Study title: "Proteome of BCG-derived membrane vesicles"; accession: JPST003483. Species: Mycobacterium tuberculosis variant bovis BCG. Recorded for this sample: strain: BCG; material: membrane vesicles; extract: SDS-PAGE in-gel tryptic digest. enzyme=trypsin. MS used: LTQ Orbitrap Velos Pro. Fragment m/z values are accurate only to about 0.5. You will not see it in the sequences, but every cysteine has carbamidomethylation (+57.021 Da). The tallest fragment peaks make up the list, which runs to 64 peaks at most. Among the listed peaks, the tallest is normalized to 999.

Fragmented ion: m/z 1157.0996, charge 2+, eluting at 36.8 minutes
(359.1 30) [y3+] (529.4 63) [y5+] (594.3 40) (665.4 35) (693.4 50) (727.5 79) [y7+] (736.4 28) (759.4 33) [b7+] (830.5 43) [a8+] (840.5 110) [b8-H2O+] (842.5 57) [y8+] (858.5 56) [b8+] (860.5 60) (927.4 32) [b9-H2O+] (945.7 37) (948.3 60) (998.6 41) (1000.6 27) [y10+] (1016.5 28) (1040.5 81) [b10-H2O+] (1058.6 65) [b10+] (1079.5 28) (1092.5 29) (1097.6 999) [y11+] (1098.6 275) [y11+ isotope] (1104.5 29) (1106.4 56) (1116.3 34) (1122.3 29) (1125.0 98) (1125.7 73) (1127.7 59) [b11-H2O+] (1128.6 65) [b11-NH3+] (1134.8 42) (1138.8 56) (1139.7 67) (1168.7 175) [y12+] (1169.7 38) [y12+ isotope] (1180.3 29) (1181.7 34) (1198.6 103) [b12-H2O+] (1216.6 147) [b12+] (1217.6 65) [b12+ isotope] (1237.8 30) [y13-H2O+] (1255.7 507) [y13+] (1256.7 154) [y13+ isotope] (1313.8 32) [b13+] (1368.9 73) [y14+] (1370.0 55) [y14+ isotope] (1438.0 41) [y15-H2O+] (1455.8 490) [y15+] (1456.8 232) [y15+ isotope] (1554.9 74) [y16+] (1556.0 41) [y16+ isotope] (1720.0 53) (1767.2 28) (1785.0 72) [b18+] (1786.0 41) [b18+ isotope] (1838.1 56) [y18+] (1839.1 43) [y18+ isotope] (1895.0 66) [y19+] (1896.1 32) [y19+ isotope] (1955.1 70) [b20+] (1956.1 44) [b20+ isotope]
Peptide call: M[Oxidation]SIAGPWVSISAPGTDVVGLSPR, probability 99%
Share of listed intensity explained: 82%; Protein: Mycosin-5 (mycP5, O53945); Location: 422-444; Stretches of unproven order: M1-A4, P6-W7, G14-T15, G19-L20, S21-R23